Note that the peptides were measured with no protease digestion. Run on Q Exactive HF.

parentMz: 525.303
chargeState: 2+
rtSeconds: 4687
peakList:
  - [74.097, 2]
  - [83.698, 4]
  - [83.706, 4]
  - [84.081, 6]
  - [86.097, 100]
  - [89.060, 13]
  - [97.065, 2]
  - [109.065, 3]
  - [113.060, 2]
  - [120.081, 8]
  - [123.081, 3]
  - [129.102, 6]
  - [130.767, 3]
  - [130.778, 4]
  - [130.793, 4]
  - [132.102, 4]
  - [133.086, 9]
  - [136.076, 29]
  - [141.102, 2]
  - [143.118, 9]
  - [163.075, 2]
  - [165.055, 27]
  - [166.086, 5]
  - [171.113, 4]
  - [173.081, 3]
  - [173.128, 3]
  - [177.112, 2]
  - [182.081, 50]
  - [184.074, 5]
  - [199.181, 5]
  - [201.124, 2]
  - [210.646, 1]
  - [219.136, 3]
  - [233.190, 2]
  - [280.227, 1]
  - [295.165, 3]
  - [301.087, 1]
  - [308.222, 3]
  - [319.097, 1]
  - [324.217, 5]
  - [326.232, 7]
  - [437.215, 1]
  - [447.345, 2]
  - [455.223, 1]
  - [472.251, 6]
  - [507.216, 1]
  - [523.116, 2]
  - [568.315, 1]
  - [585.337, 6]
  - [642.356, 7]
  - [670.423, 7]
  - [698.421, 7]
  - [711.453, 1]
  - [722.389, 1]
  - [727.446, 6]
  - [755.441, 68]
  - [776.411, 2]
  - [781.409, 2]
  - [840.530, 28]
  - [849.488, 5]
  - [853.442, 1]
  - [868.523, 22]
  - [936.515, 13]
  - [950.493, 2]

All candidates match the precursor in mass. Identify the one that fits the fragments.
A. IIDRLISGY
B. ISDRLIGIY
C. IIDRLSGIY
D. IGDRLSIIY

Answer: B
Ion matches (b and y): 3 for A, 10 for B, 6 for C and 7 for D.

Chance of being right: 99%
Peak identities:
| m/z | ion |
|---|---|
| 182.081 | y1 |
| 295.165 | y2 |
| 849.488 | y7 |
| 936.515 | y8 |
| 201.124 | b2 |
| 472.251 | b4 |
| 585.337 | b5 |
| 698.421 | b6 |
| 755.441 | b7 |
| 868.523 | b8 |
| 455.223 | b4-NH3 |
| 568.315 | b5-NH3 |
| 173.128 | a2 |
| 670.423 | a6 |
| 727.446 | a7 |
| 840.530 | a8 |
| 143.118 | internal IG-CO |
| 171.113 | internal IG |
| 86.097 | Imm-L/I |
| 136.076 | Imm-Y |